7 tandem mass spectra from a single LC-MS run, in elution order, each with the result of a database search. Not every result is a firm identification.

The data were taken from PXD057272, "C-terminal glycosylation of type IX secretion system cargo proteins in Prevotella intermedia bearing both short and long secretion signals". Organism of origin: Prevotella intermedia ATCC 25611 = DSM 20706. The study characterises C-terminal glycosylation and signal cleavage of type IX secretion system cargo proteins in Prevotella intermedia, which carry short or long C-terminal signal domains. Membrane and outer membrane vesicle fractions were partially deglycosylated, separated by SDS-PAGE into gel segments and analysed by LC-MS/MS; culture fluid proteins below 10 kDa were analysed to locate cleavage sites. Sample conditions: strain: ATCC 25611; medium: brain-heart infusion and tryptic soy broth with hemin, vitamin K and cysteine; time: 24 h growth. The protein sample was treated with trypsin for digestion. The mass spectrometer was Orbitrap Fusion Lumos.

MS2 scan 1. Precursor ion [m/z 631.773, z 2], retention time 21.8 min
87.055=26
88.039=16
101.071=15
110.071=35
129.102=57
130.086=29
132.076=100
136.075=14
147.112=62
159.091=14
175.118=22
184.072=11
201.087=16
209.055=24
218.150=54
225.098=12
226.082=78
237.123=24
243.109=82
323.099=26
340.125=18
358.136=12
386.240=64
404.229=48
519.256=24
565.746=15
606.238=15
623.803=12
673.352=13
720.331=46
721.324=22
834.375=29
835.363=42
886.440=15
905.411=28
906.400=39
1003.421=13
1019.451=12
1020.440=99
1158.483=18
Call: NQN[+0.9840]ANSNDWAK
Reliability: possible, 55%
Other contenders: NQNAN[+0.9840]SNDWAK - unlikely, 35%; NQNANSN[+0.9840]DWAK - unlikely, 5%
Interpreted peaks (first sequence):
87.055 → a1
88.039 → Imm-D
101.071 → Imm-Q
129.102 → y1-H2O
130.086 → y1-NH3
147.112 → y1
159.091 → Imm-W
218.150 → y2
225.098 → b2-H2O
226.082 → b2-NH3
243.109 → b2
340.125 → b3-H2O
358.136 → b3
404.229 → y3
519.256 → y4
565.746 → y10-H2O++
720.331 → y6
834.375 → y7
905.411 → y8
1020.440 → y9

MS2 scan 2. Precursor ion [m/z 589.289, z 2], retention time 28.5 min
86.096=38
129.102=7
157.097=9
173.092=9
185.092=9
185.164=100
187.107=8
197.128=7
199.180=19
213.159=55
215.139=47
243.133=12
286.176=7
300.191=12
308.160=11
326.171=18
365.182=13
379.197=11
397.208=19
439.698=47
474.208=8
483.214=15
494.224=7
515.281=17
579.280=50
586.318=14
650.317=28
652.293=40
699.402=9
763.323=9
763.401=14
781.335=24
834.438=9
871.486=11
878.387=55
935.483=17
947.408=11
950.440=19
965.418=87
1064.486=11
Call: IVSPEGTEW[+31.9898]K
Reliability: probable, 90%
Interpreted peaks:
86.096 → Imm-L/I
129.102 → y1-H2O
157.097 → internal-SP-CO
185.092 → internal-SP
185.164 → a2
187.107 → internal-VS
213.159 → b2
300.191 → b3
365.182 → y2
439.698 → y7++
474.208 → y8-H2O++
483.214 → y8++
494.224 → y3
652.293 → y5
763.323 → y6-H2O
781.335 → y6
878.387 → y7
947.408 → y8-H2O
965.418 → y8
1064.486 → y9

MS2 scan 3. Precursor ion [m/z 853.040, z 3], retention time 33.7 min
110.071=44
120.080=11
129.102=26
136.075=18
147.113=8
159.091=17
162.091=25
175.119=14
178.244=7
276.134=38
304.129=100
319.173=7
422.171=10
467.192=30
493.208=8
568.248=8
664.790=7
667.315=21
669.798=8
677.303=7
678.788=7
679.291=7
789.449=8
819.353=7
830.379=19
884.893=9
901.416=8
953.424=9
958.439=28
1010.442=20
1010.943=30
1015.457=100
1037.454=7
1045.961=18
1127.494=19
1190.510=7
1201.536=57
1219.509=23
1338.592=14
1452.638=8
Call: [+26.0157]-YNYAGGHSGTANHWGGAYGGSFGSR
Reliability: probable, 85%
Interpreted peaks:
110.071 → Imm-H
120.080 → Imm-F
136.075 → Imm-Y
159.091 → Imm-W
162.091 → a1
175.119 → y1
276.134 → a2
304.129 → b2
319.173 → y3
467.192 → b3
667.315 → y7
669.798 → y13++
678.788 → b13++
679.291 → b13++ iso1
830.379 → y8
884.893 → y18++
901.416 → y9
953.424 → y19++
958.439 → y10
1010.442 → y21++
1010.943 → y21++ iso1
1015.457 → y11
1037.454 → y22-NH3++
1045.961 → y22++
1127.494 → y23++
1201.536 → y12
1219.509 → b12
1338.592 → y13
1452.638 → y14

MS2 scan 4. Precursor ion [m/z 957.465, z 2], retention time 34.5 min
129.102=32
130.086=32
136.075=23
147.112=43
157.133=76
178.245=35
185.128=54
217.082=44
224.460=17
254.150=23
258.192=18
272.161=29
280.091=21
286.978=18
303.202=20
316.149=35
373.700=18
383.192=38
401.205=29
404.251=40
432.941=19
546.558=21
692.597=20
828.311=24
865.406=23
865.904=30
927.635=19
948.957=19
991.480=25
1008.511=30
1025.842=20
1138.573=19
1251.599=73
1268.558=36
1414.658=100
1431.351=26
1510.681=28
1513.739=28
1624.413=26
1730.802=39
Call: AISEVYNEW[+3.9949]REETGVK
Reliability: probable, 85%
Interpreted peaks:
129.102 → y1-H2O
130.086 → y1-NH3
136.075 → Imm-Y
147.112 → y1
157.133 → a2
185.128 → b2
217.082 → internal-SE
254.150 → b3-H2O
272.161 → b3
303.202 → y3
316.149 → internal-SEV
383.192 → b4-H2O
401.205 → b4
404.251 → y4
865.406 → y14++
865.904 → y14++ iso1
948.957 → precursor-NH3++
991.480 → y8-NH3
1008.511 → y8
1251.599 → y10
1414.658 → y11
1510.681 → b12
1513.739 → y12

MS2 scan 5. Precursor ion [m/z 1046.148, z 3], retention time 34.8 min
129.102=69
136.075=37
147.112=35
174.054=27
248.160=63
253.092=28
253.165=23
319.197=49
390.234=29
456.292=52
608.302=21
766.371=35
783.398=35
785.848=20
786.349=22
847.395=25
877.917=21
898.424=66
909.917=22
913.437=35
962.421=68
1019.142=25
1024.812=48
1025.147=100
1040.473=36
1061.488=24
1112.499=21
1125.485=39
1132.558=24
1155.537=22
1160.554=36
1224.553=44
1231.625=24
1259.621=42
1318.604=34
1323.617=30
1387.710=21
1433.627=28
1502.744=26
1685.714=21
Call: IRDVM[+15.9949]TDDYVVKDHDYNQFSAW[+31.9898]AATK
Reliability: probable, 90%
Interpreted peaks:
129.102 → y1-H2O
136.075 → Imm-Y
147.112 → y1
248.160 → y2
253.092 → internal-DH
253.165 → b2-NH3
319.197 → y3
390.234 → y4
608.302 → y5
766.371 → y7
783.398 → b7-CH4SO
785.848 → y13++
786.349 → y13++ iso1
847.395 → b7
898.424 → b8-CH4SO
909.917 → b15++
913.437 → y8
962.421 → b8
1024.812 → precursor-CH4SO+++
1025.147 → precursor-CH4SO+++ iso1
1040.473 → precursor-NH3+++
1061.488 → b9-CH4SO
1112.499 → b18++
1125.485 → b9
1155.537 → y10
1160.554 → b10-CH4SO
1224.553 → b10
1259.621 → b11-CH4SO
1318.604 → y11
1323.617 → b11
1387.710 → b12-CH4SO
1433.627 → y12
1502.744 → b13-CH4SO
1685.714 → y14

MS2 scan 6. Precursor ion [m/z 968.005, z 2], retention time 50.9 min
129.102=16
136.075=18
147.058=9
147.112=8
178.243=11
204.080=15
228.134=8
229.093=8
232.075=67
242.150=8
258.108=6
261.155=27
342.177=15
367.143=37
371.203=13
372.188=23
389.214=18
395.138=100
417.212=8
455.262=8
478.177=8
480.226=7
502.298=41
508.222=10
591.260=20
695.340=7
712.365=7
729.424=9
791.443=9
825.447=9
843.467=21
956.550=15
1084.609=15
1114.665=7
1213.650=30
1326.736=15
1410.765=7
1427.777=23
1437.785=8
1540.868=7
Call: [+43.0058]-MGYLTIEQINNILQNK
Reliability: probable, 85%
Interpreted peaks:
129.102 → y1-H2O
136.075 → Imm-Y
147.058 → a1
147.112 → y1
204.080 → a2
228.134 → internal-IN
229.093 → internal-NN
232.075 → b2
242.150 → internal-QI
258.108 → internal-EQ
261.155 → y2
342.177 → internal-INN
367.143 → a3
371.203 → y3-H2O
372.188 → y3-NH3
389.214 → y3
395.138 → b3
455.262 → internal-INNI
480.226 → a4
502.298 → y4
508.222 → b4
591.260 → b5-H2O
729.424 → y6
843.467 → y7
956.550 → y8
1084.609 → y9
1213.650 → y10
1326.736 → y11
1410.765 → y12-NH3
1427.777 → y12
1540.868 → y13

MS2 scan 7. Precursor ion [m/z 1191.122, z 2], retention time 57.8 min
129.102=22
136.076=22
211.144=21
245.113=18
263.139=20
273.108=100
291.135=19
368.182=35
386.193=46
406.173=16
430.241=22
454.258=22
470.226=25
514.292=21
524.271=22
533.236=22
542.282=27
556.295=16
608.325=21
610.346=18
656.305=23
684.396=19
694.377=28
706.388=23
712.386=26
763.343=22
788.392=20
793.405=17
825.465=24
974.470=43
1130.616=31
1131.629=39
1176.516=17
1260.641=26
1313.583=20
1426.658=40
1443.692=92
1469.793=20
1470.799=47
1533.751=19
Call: E[+14.0157]EIVGLGIIPAVSDWKNDNANL
Reliability: unlikely, 20%
Other contenders: EE[+14.0157]IVGLGIIPAVSDWKNDNANL - unlikely, 20%
Interpreted peaks (first sequence):
211.144 → internal-IP
245.113 → a2
273.108 → b2
368.182 → b3-H2O
386.193 → b3
470.226 → internal-PAVSD
524.271 → b5-H2O
542.282 → b5
656.305 → internal-PAVSDW
684.396 → a7
694.377 → b7-H2O
712.386 → b7
788.392 → y7
825.465 → b8
974.470 → y8
1176.516 → y10
1426.658 → y13-NH3
1443.692 → y13